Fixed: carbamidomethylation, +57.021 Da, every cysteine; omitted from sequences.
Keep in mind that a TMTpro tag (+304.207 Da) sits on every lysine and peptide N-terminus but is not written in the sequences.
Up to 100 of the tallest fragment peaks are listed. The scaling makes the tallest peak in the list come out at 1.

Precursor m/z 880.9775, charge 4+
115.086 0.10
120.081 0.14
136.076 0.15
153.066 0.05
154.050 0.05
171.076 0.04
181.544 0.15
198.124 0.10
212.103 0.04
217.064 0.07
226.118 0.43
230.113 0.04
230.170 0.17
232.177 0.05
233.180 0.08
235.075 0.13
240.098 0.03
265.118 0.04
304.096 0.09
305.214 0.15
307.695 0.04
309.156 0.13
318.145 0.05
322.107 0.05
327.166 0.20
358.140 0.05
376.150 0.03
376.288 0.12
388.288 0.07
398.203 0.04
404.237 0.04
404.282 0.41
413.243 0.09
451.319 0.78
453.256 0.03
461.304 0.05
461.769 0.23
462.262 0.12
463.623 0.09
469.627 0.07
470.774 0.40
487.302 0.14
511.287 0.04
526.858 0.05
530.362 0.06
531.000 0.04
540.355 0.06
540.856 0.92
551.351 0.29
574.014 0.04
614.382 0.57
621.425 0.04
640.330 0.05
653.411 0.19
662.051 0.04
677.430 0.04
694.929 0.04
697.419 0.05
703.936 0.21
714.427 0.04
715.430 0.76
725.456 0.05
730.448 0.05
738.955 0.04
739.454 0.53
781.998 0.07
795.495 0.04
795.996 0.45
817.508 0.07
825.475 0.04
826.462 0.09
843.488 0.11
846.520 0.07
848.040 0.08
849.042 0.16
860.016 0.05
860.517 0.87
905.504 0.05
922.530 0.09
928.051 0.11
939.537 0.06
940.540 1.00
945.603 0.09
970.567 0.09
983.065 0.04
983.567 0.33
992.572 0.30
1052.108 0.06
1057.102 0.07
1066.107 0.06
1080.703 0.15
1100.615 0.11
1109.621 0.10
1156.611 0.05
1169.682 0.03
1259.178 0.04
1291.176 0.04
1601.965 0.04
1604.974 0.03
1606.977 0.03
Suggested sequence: VFPKPQTALEYTFSM(ox)SEPQTYK
Confidence in the match: 0.99
Modifications: oxidation on M15
Formula: C144[13C]21H253N29[15N]6O46S
Calculated mass: 3519.8781 Da
Share of listed intensity explained: 80%
Bonds covered: 17 of 21
Protein: Sodium/potassium-transporting ATPase subunit beta-3 (Atp1b3, P97370)
Order not fixed by the main ion series: P3-K4, P5-Q6, Y11-T12, S16-E17
Annotation: 120.081: Imm-F, 136.076: Imm-Y, 198.124: int(PQ-CO), 212.103: int(QT-H2O), 217.064: int(SM(ox)-H2O), 226.118: int(PQ), 230.113: int(QT), 235.075: int(SM(ox)), 265.118: int(YT), 304.096: int(SM(ox)S-H2O), 305.214: cleaved tag, 307.695: y2²⁺, 309.156: int(PQT-H2O), 322.107: int(SM(ox)S), 327.166: int(PQT), 376.288: a1, 398.203: int(PQTA), 404.282: b1, 413.243: y4-H2O²⁺, 451.319: y1, 461.769: y5-H2O²⁺, 462.262: y5-NH3²⁺, 470.774: y5²⁺, 511.287: int(PQTAL), 530.362: int(PK), 540.856: b4²⁺, 551.351: b2, 614.382: y2, 640.330: int(PQTALE), 653.411: b6²⁺, 677.430: int(FPK), 694.929: b7-H2O²⁺, 697.419: y3-H2O, 703.936: b7²⁺, 715.430: y3, 730.448: b8-H2O²⁺, 739.454: b8²⁺, 795.996: b9²⁺, 825.475: y4-H2O, 826.462: y4-NH3, 843.488: y4, 860.517: b10²⁺, 922.530: y5-H2O, 940.540: y5, 983.567: b12-H2O²⁺, 992.572: b12²⁺, 1057.102: b13-H2O²⁺, 1066.107: b13²⁺, 1080.703: b4, 1100.615: b14-H2O²⁺, 1109.621: b14²⁺, 1156.611: y7, 1291.176: b17²⁺

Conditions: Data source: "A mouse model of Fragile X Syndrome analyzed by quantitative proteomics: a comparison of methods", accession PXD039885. Origin (species): Mus musculus. Experimental condition: material: cerebellum; tmt mix: wild type and Fmr1 knockout. enzyme=trypsin. Which instrument and fragmentation? Orbitrap Eclipse and HCD.